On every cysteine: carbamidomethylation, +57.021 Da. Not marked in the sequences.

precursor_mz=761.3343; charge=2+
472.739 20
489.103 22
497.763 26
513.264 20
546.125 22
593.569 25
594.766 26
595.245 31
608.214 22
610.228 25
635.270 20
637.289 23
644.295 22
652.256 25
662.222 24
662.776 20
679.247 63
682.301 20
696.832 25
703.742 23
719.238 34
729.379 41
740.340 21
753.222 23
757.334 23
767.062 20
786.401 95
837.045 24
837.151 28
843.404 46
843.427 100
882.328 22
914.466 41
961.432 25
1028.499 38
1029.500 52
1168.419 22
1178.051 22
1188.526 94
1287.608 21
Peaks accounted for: y6+ 729.379 | y7+ +G 786.401 | y8+ +G 843.427 | y9+ +A 914.466 | y10+ +N 1028.499 | y11+ +C 1188.526 | y11++ 594.766 | y12+ +V 1287.608 | y12++ 644.295 | b5+ 608.214 | b6+ +A 679.247 | y4-H2O+ 513.264 | b6-NH3+ 662.222 | b7-NH3+ 719.238
Suggested sequence: SM[Oxidation]VCNAGGPTNLER
Estimated confidence: very strong
Mods: oxidation on M2; Chemical formula: C59H100N20O23S2; Calculated mass: 1520.6712 Da; Mass error: -11.2 ppm; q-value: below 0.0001; Neutral mass: 1520.654 Da; Termini: one end was not made by the enzyme; Residues the ladder does not order: S1-M2, P9-R14

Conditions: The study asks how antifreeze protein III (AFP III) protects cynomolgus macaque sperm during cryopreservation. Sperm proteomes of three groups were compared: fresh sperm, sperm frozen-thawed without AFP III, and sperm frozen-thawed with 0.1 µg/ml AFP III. Recorded for this sample: organism: Macaca fascicularis; material: sperm. The protease here was trypsin. Measured on timsTOF Pro.